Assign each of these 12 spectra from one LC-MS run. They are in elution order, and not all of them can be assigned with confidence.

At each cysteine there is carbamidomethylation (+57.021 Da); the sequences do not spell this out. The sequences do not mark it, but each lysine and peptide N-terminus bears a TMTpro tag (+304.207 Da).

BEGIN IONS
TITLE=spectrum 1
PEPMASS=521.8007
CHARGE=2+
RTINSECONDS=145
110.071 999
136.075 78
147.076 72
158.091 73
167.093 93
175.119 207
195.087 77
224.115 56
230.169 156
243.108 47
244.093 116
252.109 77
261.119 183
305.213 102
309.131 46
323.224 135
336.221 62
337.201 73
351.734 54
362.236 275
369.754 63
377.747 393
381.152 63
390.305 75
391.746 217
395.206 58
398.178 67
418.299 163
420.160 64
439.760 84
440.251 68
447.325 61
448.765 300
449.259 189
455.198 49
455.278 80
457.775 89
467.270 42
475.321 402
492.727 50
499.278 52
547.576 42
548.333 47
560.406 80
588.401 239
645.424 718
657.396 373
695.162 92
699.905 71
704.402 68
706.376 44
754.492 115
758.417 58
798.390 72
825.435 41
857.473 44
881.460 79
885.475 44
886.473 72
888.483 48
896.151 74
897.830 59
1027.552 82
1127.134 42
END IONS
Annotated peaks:
110.071	imm. H
147.076	y1
167.093	int GH-28
195.087	int GH
224.115	int HN-28
243.108	y2-18
244.093	y2-17
252.109	int HN
261.119	y2
305.213	whole tag
309.131	int GHN
381.152	y3-17
390.305	a1
391.746	b5^2+
398.178	y3
418.299	b1
439.760	b6-18^2+
440.251	b6-17^2+
447.325	a2
448.765	b6^2+
455.198	y4
475.321	b2
560.406	a3
588.401	b3
645.424	b4
Ranked matches:
  LGLGHNQ, probability 98%
Protein: Biglycan (BGN, P21810) | Protein positions: 258-264 | Protein's organism: Homo sapiens

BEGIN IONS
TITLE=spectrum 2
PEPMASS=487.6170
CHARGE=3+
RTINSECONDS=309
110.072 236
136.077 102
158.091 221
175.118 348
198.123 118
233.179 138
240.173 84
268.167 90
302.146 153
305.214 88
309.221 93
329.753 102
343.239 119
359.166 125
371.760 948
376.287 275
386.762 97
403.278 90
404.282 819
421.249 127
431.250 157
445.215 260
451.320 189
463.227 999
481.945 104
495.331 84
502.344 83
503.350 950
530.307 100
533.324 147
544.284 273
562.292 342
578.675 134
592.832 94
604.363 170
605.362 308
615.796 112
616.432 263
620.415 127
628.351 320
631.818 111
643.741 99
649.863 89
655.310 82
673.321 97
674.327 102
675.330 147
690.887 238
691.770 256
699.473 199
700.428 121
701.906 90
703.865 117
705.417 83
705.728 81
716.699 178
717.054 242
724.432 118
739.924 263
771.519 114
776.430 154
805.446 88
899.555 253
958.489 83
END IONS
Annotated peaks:
158.091	y1-17
175.118	y1
302.146	y3-17
305.214	whole tag
359.166	y4-17
376.287	a1
404.282	b1
445.215	y5-18
463.227	y5
481.945	precursor-17^3+
503.350	b2
544.284	y6-18
562.292	y6
616.432	b3
655.310	y7-18
673.321	y7
699.473	b4-18
899.555	b6
958.489	y10
Ranked matches:
  VVLTAE[-18.0106]VSGGSR, probability 65%
  VVLT[-18.0106]AEVSGGSR, probability 25%
Too few site-determining ions to place the modification firmly.
Protein: Sortilin (SORT1, Q99523) | Protein positions: 182-193 | Protein's organism: Homo sapiens

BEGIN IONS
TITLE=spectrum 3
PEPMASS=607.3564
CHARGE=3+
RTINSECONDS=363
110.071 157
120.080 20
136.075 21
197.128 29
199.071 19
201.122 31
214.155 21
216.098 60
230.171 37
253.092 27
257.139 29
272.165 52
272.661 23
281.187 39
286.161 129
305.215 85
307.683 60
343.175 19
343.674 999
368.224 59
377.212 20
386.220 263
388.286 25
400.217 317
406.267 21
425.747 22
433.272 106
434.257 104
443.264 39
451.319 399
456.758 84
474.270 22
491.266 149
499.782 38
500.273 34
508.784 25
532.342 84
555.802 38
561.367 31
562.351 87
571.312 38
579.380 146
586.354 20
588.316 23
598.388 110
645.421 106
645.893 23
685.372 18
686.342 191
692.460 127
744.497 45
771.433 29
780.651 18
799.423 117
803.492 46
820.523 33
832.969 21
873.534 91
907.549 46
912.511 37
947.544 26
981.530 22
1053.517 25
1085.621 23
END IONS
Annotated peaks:
110.071	imm. H
201.122	int LS
216.098	int SQ
253.092	int HD
286.161	b2^2+
305.215	whole tag
343.674	b3^2+
400.217	b4^2+
406.267	a1
434.257	b1
451.319	y1
456.758	b5^2+
491.266	b6-18^2+
500.273	b6^2+
561.367	y2-18
562.351	y2-17
571.312	b2
579.380	y2
686.342	b3
692.460	y3
771.433	a4
799.423	b4
803.492	y4-17
820.523	y4
907.549	y5
912.511	b5
981.530	b6-18
Ranked matches:
  EHDILSQLQK via the M+1 peak, probability 99%
Protein: Protein mono-ADP-ribosyltransferase PARP9 (PARP9, Q8IXQ6) | Protein positions: 558-567 | Protein's organism: Homo sapiens

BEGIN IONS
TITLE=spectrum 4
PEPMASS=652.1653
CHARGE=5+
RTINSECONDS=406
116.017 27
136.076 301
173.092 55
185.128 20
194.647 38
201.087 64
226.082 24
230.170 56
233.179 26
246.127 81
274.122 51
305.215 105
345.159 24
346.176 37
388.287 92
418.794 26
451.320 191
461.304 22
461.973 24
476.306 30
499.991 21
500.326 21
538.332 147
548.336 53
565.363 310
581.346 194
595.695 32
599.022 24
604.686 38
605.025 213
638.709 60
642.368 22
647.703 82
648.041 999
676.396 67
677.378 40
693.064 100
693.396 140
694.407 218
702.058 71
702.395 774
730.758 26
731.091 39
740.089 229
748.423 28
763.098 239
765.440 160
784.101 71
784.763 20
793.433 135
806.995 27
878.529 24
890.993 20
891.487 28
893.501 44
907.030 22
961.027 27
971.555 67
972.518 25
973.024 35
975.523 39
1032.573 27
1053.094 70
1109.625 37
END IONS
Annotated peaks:
136.076	imm. Y
173.092	int EA-28
185.128	int IA
201.087	int EA
246.127	int IC-28
274.122	int IC
305.215	whole tag
345.159	int CIA
418.794	b2^2+
451.320	y1
461.973	b4^3+
476.306	b3^2+
499.991	b5^3+
500.326	b5^3+ isotope
538.332	b6^3+
548.336	y2-17
565.363	y2
581.346	b7^3+
605.025	b8^3+
648.041	b9^3+
676.396	y3-18
677.378	y3-17
694.407	y3
702.395	b10^3+
740.089	b11^3+
748.423	y4-17
765.440	y4
793.433	b12^3+
806.995	b6^2+
878.529	y5
907.030	b8^2+
971.555	b9^2+
1053.094	b10^2+
1109.625	b11^2+
Ranked matches:
  KVDKNDEAEYICIAENK via the M+1 peak, probability 99%
Protein: Neural cell adhesion molecule 1 (NCAM1, P13591) | Protein positions: 276-292 | Protein's organism: Homo sapiens

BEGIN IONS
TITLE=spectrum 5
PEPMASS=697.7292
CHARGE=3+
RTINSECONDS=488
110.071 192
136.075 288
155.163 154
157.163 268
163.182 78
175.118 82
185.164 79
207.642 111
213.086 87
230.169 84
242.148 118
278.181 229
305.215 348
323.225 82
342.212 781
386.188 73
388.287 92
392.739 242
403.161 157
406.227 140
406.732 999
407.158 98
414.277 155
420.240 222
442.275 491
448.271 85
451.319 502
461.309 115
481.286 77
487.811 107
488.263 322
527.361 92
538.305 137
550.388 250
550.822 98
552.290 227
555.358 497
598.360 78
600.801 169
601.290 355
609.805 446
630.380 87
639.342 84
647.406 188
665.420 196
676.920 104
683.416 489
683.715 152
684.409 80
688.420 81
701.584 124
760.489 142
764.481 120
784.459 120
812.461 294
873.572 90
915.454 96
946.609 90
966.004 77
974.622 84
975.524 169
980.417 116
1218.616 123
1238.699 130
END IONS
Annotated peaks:
110.071	imm. H
136.075	imm. Y
242.148	int LQ
278.181	b2^2+
305.215	whole tag
342.212	b3^2+
406.732	b4^2+
407.158	int YQD
414.277	a1
442.275	b1
451.319	y1
488.263	b5^2+
527.361	a2
550.388	y2
552.290	b6^2+
555.358	b2
600.801	b7-18^2+
601.290	b7-17^2+
609.805	b7^2+
630.380	y3-17
647.406	y3
683.416	b3
760.489	y4
784.459	a4
812.461	b4
873.572	y5
975.524	b5
1218.616	b7
Ranked matches:
  HLQEYQDLLN[-17.0265]VK, probability 75%

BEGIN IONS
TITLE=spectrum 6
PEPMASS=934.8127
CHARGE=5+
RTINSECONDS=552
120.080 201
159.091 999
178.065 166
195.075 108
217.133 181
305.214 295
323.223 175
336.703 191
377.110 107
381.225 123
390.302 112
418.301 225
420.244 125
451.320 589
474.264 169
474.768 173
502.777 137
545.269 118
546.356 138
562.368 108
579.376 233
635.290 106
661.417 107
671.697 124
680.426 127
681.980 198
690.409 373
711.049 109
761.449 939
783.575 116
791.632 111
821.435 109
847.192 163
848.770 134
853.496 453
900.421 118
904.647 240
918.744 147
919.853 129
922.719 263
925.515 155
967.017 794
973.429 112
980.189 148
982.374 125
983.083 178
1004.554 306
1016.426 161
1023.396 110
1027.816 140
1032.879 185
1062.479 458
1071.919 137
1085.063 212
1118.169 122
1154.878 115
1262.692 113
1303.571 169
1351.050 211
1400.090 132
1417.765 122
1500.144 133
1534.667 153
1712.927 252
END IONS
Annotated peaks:
120.080	imm. F
159.091	imm. W
305.214	whole tag
377.110	int TCD
390.302	a1
418.301	b1
451.320	y1
545.269	int PFTQA
546.356	b2
579.376	y2
680.426	y3
690.409	b4
761.449	b5
1004.554	b7
1400.090	y20^2+
Ranked matches:
  LQSGAWGCCPFTQAVCCEDHIHCCPAGFTCDTQK via the M+3 peak, probability 85%
Protein: Progranulin (GRN, P28799) | Protein positions: 299-332 | Protein's organism: Homo sapiens

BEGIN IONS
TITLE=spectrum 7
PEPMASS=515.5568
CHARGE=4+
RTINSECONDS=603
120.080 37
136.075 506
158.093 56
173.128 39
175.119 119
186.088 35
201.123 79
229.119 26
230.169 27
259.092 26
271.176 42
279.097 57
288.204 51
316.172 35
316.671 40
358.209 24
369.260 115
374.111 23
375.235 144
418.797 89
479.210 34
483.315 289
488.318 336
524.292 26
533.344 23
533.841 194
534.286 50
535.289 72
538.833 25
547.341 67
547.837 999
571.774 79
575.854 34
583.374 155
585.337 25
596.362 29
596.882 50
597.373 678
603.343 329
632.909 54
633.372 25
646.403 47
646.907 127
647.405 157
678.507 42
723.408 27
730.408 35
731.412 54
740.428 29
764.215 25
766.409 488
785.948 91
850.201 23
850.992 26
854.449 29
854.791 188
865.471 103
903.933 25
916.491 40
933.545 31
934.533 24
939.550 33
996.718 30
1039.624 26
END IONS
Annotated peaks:
136.075	imm. Y
158.093	y1-17
173.128	int LS-28
175.119	y1
201.123	int LS
229.119	int VE
259.092	int EE
271.176	y2-17
279.097	int YD
288.204	y2
358.209	y3-17
369.260	b1^2+
375.235	y3
418.797	b2^2+
479.210	int YDLS
483.315	b3^2+
488.318	y4
538.833	b4-18^2+
547.837	b4^2+
585.337	y5-18
597.373	b5^2+
603.343	y5
646.907	b6^2+
647.405	b6^2+ isotope
766.409	y6
785.948	b8^2+
865.471	y7
933.545	b11-18^2+
Ranked matches:
  KVEEVVYDLSIR via the M+1 peak, probability 99%
Protein: Translin (TSN, Q15631) | Protein positions: 204-215 | Protein's organism: Homo sapiens

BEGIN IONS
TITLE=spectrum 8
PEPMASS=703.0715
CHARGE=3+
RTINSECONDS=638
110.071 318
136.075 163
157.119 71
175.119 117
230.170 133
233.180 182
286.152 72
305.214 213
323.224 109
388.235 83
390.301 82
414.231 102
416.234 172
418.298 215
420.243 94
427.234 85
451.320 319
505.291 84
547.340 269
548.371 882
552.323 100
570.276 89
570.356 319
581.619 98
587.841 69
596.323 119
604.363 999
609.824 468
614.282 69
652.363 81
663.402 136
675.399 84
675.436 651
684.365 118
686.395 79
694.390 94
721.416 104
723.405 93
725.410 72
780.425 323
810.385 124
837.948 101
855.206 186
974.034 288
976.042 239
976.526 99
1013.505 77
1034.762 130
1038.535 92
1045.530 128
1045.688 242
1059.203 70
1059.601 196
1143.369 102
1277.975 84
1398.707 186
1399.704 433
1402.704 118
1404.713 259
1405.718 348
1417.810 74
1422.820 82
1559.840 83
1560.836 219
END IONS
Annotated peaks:
110.071	imm. H
305.214	whole tag
390.301	a1
418.298	b1
451.320	y1
547.340	b2
548.371	y2
604.363	b3
780.425	b12^2+
1059.601	b8
1422.820	b11
1559.840	b12
Ranked matches:
  LEGVEGVAHIIDPK with a sodium ion in place of a proton (+21.982 Da); the site is not settled, probability 90%
Protein: Cytoplasmic dynein 1 heavy chain 1 (DYNC1H1, Q14204) | Protein positions: 2244-2257 | Protein's organism: Homo sapiens

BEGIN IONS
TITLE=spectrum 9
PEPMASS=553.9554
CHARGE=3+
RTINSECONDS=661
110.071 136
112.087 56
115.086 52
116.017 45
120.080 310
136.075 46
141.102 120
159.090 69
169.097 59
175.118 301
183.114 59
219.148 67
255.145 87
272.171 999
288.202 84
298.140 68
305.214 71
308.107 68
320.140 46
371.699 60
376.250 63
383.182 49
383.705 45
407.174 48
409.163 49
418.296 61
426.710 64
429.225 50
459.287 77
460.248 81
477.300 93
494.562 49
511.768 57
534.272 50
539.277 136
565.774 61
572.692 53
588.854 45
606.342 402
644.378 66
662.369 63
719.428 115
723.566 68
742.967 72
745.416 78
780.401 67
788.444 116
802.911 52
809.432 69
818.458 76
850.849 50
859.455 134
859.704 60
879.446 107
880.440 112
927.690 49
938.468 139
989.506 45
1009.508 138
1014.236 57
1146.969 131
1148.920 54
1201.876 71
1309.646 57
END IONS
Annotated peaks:
112.087	imm. R-17
120.080	imm. F
175.118	y1
255.145	y2-17
272.171	y2
305.214	whole tag
308.107	int CF
376.250	b1
407.174	int CFV
459.287	b2-18
477.300	b2
534.272	y4
606.342	b3
719.428	b4
780.401	y6
879.446	b5
Ranked matches:
  ATEICFVFDPR via the M+1 peak, probability 99%
Protein: Sacsin (SACS, Q9NZJ4) | Protein positions: 2558-2568 | Protein's organism: Homo sapiens

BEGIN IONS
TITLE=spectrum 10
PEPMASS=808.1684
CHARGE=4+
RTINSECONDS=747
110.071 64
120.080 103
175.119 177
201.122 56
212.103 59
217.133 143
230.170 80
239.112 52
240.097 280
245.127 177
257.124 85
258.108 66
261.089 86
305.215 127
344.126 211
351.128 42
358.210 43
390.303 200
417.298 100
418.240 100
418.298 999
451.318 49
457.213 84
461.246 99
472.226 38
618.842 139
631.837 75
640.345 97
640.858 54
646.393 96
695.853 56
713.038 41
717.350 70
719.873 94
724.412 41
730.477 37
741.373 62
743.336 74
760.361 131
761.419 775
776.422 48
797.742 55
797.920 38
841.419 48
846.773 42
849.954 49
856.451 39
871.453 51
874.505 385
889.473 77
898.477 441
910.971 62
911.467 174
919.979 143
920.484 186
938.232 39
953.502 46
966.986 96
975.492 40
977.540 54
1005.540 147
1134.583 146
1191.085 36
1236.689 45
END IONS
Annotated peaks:
120.080	imm. F
175.119	y1
201.122	int LS
217.133	int PF-28
240.097	int EQ-18
245.127	int PF
258.108	int EQ
261.089	int ME
305.215	whole tag
344.126	int PMD
358.210	int PFL
390.303	a1
418.298	b1
457.213	int PMDI
646.393	b3
761.419	b4
874.505	b5
910.971	y13-17^2+
911.467	y13-17^2+ isotope
975.492	y14-17^2+
1005.540	b6
1134.583	b7
Ranked matches:
  IPMDIMEQQ[+0.9840]PFLSDSKPSDRER via the M+1 peak, probability 35%
  IPMDIMEQ[+0.9840]QPFLSDSKPSDRER via the M+1 peak, probability 30%
  IPMDIMEQQPFLSDSKPSDRER via the M+2 peak, probability 20%
A deamidated peptide is hard to tell from a heavier isotope of the unmodified one.
Protein: Electrogenic sodium bicarbonate cotransporter 1 (SLC4A4, Q9Y6R1) | Protein positions: 1047-1068 | Protein's organism: Homo sapiens

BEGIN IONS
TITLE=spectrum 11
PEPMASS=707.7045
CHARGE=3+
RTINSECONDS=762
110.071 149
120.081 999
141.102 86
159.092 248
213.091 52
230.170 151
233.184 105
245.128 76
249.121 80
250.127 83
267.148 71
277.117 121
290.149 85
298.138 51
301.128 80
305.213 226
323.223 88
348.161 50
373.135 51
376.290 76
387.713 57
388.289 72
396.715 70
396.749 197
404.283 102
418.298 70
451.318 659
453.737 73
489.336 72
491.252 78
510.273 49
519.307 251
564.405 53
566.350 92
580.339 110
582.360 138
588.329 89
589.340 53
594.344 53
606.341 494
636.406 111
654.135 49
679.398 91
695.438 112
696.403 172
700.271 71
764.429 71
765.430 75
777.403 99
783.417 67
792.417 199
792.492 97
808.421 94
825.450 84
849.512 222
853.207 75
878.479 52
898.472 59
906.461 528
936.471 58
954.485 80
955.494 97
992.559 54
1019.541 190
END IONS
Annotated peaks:
120.081	imm. F
159.092	imm. W
249.121	int FE-28
277.117	int FE
301.128	int WN
305.213	whole tag
373.135	int EEN
376.290	a1
404.283	b1
451.318	y1
519.307	b2
582.360	y2
588.329	b3-18
606.341	b3
696.403	y3
764.429	a4
765.430	a4 isotope
792.417	b4
808.421	y4-17
825.450	y4
906.461	b5
936.471	y5-18
954.485	y5
955.494	y5 isotope
1019.541	b6
Ranked matches:
  VDSWNLFEENMK via the M+1 peak, probability 99%
Protein: Protein prune homolog 2 (PRUNE2, Q8WUY3) | Protein positions: 916-927 | Protein's organism: Homo sapiens

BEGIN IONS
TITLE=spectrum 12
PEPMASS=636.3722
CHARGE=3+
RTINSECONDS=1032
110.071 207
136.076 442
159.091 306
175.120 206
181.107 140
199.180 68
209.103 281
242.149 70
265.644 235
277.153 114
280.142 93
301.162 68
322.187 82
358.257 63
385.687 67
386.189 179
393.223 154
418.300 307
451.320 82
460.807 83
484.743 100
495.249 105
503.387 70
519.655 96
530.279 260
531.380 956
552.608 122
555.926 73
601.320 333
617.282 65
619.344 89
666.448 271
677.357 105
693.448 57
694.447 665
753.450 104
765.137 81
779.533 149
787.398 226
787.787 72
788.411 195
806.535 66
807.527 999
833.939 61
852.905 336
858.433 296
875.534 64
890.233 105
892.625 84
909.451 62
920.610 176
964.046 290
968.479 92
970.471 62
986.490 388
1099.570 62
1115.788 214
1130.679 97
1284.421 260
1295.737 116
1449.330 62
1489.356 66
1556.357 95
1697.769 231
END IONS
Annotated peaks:
110.071	imm. H
136.076	imm. Y
159.091	imm. W
175.120	y1
181.107	int AH-28
209.103	int AH
242.149	int IQ
265.644	y4^2+
277.153	int LY
301.162	y5^2+
322.187	y2
385.687	y6-17^2+
386.189	y6-17^2+ isotope
393.223	y3
418.300	b1
503.387	a2
530.279	y4
531.380	b2
601.320	y5
666.448	a3
694.447	b3
779.533	a4
787.398	y6
807.527	b4
858.433	y7
920.610	b5
986.490	y8
1099.570	y9
Ranked matches:
  ILYLIQAWAHAFR via the M+1 peak, probability 99%
Protein: Hepatocyte growth factor-regulated tyrosine kinase substrate (HGS, O14964) | Protein positions: 108-120 | Protein's organism: Homo sapiens

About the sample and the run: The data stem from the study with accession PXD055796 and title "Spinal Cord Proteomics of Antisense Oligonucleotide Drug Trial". Sample source (organism): Homo sapiens. The digesting enzyme was trypsin. Data were collected with HCD fragmentation on Orbitrap Astral.